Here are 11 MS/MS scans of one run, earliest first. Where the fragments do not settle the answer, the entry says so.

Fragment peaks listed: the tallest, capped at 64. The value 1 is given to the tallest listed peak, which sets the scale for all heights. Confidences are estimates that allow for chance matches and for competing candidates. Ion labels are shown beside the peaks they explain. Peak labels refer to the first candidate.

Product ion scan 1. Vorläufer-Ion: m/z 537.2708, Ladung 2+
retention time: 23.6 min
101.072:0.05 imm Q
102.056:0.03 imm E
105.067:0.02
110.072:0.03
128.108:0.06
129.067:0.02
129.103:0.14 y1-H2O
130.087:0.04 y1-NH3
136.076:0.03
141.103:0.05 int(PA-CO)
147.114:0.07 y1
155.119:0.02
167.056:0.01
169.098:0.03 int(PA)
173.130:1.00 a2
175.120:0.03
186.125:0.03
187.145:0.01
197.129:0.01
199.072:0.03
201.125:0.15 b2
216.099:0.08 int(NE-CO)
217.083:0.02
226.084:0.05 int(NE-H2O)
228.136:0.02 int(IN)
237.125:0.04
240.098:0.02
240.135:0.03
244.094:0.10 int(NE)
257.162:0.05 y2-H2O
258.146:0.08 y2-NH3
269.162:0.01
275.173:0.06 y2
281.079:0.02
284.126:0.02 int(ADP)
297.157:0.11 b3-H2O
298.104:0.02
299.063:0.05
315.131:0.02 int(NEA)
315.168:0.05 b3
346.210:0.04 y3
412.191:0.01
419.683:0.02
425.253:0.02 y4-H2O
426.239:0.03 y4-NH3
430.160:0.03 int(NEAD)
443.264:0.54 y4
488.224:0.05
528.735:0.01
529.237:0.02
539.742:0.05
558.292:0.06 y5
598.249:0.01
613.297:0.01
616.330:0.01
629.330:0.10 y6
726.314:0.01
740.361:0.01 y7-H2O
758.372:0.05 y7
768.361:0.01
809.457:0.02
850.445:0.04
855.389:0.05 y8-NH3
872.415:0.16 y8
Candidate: SINEADPAQK at M+1, near certain, 99%
Modified residues: none | Explained intensity: 81% | Cleavages seen: 8 of 9 | From protein: Mitochondrial 54S ribosomal protein YmL11 (CAALFM_C404820CA, Q5A693) | Residues: 121-130 | Order not shown by the fragments: S1-I2

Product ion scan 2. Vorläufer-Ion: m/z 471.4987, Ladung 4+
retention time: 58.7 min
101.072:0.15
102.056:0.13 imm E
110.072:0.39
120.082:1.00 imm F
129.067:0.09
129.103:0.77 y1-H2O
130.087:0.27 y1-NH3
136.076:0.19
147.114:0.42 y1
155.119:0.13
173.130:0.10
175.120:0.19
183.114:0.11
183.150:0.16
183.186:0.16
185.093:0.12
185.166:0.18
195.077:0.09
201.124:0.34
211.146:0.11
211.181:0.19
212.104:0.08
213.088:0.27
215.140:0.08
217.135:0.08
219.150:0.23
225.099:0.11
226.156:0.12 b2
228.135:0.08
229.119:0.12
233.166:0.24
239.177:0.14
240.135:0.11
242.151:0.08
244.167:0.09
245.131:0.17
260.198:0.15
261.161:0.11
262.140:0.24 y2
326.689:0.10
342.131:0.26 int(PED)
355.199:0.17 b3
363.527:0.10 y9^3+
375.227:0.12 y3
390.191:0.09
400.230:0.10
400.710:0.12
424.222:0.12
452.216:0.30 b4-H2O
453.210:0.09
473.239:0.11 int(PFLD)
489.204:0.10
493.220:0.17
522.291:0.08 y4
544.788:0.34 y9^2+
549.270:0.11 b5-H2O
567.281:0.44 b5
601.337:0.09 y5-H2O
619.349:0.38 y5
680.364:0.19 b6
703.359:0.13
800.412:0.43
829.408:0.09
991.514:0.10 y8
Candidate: KPEDPINPDEKPFLDK at M+1, near certain, 98%
Modified residues: none | Explained intensity: 47% | Cleavages seen: 11 of 15 | From protein: RNA methyltransferase (CAALFM_C403780CA, A0A1D8PLX3) | Residues: 417-432 | Order not shown by the fragments: K1-P2, D4-P5, D9-K11

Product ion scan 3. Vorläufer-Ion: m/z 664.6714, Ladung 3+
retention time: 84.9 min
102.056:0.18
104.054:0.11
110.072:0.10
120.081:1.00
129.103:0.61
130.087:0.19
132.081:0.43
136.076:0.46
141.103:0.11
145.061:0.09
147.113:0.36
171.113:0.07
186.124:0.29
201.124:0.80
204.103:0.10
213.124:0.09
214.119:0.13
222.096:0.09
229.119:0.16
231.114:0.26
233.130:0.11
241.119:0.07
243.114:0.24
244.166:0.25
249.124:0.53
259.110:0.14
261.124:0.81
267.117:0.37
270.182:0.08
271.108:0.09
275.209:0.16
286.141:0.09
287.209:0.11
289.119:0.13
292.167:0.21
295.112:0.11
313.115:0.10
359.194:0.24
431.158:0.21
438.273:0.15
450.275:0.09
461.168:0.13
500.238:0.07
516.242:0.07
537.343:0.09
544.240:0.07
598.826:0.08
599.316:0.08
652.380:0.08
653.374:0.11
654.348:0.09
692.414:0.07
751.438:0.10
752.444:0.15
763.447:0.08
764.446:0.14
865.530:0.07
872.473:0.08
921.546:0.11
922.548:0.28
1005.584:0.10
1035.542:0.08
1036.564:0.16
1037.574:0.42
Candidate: no peptide assigned

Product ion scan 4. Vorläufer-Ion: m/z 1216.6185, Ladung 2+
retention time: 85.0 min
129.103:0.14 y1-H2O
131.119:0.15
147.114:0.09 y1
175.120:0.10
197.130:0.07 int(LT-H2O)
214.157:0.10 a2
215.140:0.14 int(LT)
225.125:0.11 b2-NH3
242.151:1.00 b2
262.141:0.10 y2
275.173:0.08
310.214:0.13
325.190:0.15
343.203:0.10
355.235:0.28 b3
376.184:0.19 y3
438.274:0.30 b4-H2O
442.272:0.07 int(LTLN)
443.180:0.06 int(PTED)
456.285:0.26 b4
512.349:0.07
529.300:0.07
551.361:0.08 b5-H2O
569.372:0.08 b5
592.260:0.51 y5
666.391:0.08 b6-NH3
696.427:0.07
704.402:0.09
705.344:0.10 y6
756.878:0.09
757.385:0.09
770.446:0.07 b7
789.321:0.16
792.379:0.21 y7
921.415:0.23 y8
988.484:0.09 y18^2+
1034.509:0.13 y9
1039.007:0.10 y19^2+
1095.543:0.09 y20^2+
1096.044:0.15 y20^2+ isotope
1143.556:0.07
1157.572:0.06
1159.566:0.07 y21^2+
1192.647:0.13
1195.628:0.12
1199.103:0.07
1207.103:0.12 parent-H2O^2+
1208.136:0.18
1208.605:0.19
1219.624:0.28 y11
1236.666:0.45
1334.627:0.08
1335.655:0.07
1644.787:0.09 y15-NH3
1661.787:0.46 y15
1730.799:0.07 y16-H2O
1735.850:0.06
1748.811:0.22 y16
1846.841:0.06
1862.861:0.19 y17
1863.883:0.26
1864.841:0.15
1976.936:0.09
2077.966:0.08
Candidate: IQLTLNSPTEDGKIESISENDK at M+1, near certain, 99%
Modified residues: none | Explained intensity: 64% | Cleavages seen: 16 of 21 | From protein: Tfs1p (TFS1, Q5A1M1) | Residues: 108-129 | Order not shown by the fragments: P8-D11, G12-K13, S18-E19

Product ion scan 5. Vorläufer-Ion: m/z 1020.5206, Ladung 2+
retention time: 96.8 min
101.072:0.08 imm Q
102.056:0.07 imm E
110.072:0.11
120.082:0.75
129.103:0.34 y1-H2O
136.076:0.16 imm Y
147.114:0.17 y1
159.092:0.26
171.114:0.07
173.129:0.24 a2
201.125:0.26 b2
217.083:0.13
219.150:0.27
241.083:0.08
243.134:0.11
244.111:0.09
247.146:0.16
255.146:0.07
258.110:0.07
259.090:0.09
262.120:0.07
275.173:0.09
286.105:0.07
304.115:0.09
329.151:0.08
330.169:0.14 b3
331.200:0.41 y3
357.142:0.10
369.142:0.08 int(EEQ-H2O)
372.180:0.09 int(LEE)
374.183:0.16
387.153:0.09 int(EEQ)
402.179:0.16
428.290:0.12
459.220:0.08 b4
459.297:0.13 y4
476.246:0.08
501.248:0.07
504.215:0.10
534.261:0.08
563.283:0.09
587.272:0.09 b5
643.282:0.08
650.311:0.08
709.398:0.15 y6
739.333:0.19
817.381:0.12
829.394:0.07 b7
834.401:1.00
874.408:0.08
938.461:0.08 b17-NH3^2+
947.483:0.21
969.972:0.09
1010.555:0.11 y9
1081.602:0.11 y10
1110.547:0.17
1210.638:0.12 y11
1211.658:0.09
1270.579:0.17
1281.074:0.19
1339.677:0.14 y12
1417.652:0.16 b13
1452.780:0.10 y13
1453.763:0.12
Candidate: SLEEQLEEASTISYKPSK at M+1, near certain, 99%
Modified residues: none | Explained intensity: 36% | Cleavages seen: 13 of 17 | From protein: Mitochondrial 54S ribosomal protein YmL10/YmL18 (MRPL10, Q59ZI7) | Residues: 259-276 | Order not shown by the fragments: S1-L2, S10-I12, P16-S17

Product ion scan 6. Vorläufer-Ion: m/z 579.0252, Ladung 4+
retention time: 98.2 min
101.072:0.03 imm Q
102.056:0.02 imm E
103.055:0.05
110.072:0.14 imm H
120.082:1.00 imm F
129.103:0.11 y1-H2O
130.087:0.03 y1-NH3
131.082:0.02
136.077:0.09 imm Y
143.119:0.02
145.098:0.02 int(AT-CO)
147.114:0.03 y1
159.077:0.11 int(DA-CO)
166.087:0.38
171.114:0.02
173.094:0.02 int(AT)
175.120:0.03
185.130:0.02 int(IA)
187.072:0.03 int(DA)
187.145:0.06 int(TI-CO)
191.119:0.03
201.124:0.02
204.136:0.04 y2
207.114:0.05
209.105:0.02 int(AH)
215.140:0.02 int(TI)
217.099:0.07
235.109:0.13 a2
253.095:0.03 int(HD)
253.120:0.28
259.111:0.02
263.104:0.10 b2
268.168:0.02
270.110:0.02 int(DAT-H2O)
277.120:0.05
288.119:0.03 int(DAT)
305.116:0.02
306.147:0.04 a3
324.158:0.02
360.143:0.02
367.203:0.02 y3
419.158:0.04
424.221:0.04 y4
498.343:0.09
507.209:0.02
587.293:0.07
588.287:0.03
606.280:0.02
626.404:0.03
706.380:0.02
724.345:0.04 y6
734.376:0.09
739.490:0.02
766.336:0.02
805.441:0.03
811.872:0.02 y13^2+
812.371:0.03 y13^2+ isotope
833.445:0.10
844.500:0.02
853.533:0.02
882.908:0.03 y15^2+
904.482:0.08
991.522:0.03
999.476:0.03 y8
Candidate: FDATIAAHDEEIFQHYGYGK at M+1, near certain, 99%
Modified residues: none | Explained intensity: 56% | Cleavages seen: 9 of 19 | From protein: Carnitine O-acetyltransferase, mitochondrial (CAT2, Q5AMQ5) | Residues: 404-423 | Order not shown by the fragments: F1-D2, A3-I5, H8-I12, F13-Q14, H15-Y16

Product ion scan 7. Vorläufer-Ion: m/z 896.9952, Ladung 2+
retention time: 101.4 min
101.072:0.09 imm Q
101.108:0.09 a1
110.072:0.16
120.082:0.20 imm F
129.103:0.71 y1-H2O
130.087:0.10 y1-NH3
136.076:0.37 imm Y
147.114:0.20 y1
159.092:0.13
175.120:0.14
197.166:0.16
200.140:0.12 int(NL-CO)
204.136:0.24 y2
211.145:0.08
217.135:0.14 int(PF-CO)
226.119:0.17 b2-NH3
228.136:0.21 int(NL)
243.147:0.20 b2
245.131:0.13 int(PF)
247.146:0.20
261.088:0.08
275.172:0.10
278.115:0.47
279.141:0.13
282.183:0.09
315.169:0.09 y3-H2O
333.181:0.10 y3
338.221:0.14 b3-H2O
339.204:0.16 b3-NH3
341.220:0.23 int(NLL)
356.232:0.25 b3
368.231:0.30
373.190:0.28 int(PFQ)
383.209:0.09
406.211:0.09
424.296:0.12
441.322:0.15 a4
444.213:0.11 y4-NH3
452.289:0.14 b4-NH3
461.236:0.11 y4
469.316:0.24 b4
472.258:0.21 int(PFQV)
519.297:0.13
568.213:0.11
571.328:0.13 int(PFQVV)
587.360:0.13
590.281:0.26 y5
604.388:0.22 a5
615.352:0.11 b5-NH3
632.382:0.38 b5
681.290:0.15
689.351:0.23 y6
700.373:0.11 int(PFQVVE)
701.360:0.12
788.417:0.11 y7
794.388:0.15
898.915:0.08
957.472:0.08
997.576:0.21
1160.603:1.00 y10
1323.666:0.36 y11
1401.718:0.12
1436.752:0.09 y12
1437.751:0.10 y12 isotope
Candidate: KNLLYPFQVVEQEGK at M+1, near certain, 99%
Modified residues: none | Explained intensity: 70% | Cleavages seen: 11 of 14 | From protein: Small ribosomal subunit protein uS9m (MRPS9, O94150) | Residues: 252-266 | Order not shown by the fragments: K1-N2, P6-Q8

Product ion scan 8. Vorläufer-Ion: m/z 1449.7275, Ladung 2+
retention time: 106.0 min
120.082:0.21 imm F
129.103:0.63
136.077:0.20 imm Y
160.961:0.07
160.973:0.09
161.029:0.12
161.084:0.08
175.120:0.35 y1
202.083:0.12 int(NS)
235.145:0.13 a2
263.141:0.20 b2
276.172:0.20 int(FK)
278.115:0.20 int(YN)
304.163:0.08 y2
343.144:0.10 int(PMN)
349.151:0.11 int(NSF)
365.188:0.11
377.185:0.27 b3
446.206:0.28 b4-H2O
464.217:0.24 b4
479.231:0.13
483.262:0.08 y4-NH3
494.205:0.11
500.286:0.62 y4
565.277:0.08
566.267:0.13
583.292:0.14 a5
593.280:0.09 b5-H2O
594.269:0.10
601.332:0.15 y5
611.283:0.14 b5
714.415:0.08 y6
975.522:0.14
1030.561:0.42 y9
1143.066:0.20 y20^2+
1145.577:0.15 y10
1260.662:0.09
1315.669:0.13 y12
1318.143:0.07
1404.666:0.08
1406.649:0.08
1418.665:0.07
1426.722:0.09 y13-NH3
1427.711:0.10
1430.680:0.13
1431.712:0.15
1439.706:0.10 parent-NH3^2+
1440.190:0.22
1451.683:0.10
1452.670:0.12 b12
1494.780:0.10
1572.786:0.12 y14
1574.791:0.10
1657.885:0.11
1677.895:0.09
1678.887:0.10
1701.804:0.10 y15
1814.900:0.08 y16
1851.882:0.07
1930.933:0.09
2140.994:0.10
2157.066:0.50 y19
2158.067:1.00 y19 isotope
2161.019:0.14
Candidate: VYNSFKPMNLEEQGIDTSQLTPVER at M+3, near certain, 99%
Modified residues: none | Explained intensity: 65% | Cleavages seen: 17 of 24 | From protein: S-adenosylmethionine permease GAP4 (GAP4, Q59WB3) | Residues: 65-89 | Order not shown by the fragments: V1-Y2, P7-N9, G14-I15, T17-Q19, P22-V23

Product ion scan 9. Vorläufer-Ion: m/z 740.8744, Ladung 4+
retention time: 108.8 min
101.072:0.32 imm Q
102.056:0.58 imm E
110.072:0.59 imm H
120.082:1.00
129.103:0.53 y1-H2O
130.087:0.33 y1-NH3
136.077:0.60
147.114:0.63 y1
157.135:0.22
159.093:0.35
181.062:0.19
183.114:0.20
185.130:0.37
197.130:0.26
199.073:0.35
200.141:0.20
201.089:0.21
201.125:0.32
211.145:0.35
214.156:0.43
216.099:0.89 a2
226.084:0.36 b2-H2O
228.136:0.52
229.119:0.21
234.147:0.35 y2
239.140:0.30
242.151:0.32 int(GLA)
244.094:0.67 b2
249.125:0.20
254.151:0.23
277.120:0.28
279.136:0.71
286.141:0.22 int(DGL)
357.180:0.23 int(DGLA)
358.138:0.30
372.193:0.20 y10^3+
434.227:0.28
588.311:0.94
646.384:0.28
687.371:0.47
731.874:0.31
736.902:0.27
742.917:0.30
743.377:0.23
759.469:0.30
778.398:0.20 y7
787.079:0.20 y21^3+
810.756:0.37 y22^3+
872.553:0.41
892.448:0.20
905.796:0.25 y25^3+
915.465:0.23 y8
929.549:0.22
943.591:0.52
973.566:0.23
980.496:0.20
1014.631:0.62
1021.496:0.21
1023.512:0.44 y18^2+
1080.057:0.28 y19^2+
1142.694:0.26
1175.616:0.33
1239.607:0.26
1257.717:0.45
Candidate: NEDGLATVLSHELSHQLAQHSSEQLSK at M+2, very likely, 90%
Modified residues: none | Explained intensity: 35% | Cleavages seen: 10 of 26 | From protein: Mitochondrial metalloendopeptidase OMA1 (OMA1, Q5A663) | Residues: 175-201 | Order not shown by the fragments: N1-E2, D3-L5, T7-V8, S10-L17, A18-Q19, S21-L25

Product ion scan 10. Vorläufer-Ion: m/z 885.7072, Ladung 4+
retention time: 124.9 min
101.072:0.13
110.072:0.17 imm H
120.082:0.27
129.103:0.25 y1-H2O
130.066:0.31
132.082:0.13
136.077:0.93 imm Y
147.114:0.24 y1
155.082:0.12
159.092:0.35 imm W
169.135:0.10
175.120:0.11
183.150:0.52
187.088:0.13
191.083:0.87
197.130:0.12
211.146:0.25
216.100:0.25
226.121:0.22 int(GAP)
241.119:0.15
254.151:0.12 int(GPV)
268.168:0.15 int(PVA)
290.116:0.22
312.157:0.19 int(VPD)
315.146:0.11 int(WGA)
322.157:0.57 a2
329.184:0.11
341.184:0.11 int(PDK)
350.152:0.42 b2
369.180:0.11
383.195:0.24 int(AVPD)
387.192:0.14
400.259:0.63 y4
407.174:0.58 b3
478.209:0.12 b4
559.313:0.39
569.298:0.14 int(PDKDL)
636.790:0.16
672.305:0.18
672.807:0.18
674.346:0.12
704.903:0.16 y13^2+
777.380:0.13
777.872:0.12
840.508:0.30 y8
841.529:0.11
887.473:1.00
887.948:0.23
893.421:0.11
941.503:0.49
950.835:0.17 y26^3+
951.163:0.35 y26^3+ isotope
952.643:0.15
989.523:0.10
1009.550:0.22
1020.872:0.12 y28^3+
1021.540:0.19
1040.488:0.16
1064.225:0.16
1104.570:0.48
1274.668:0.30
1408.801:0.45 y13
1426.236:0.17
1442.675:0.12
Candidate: YWGAPIPIVHC(+57.02)HDC(+57.02)GPVAVPDKDLPVMLPGVK at M+2, very likely, 90%
Modified residues: carbamidomethylation on C11 and carbamidomethylation on C14 | Explained intensity: 43% | Cleavages seen: 8 of 31 | From protein: leucine--tRNA ligase (NAM2, A0A1D8PQ56) | Residues: 404-435 | Order not shown by the fragments: Y1-W2, P5-I6, P7-V19, P20-L24, P25-L28, P29-V31

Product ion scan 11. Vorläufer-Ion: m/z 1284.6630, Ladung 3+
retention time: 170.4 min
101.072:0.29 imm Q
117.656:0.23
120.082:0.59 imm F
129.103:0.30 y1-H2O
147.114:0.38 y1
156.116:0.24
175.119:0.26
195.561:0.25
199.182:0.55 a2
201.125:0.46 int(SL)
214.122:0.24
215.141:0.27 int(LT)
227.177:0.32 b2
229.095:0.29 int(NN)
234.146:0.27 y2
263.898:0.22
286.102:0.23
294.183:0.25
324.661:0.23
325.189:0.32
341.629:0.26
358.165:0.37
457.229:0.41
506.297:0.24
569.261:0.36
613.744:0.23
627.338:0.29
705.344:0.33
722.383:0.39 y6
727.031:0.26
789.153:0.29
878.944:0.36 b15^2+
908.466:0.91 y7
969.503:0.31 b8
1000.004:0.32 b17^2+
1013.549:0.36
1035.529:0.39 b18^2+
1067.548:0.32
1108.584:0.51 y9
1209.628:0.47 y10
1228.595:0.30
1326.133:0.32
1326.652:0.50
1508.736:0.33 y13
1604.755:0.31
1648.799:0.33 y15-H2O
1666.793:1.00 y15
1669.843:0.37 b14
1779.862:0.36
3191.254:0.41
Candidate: LLELTHFDKDIQSESLEALGTNNATSIWNNLFSK at M+3, very likely, 90%
Modified residues: none | Explained intensity: 53% | Cleavages seen: 14 of 33 | From protein: DUF1776-domain-containing protein (CAALFM_CR06620WA, A0A1D8PT92) | Residues: 40-73 | Order not shown by the fragments: E3-D8, K9-E14, L16-E17, G20-T21, N22-A24, S26-I27, N29-F32

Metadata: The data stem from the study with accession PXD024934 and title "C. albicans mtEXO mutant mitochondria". This one is from Candida albicans. Isolated mitochondria; filter-aided sample preparation with trypsin digestion on 30 kDa spin filters; LC-MS/MS on an LTQ Orbitrap Elite. Sample details: material: isolated mitochondria; extract: FASP trypsin digest. Protease for the digest: trypsin. Instrument = LTQ Orbitrap Elite; fragmentation = HCD.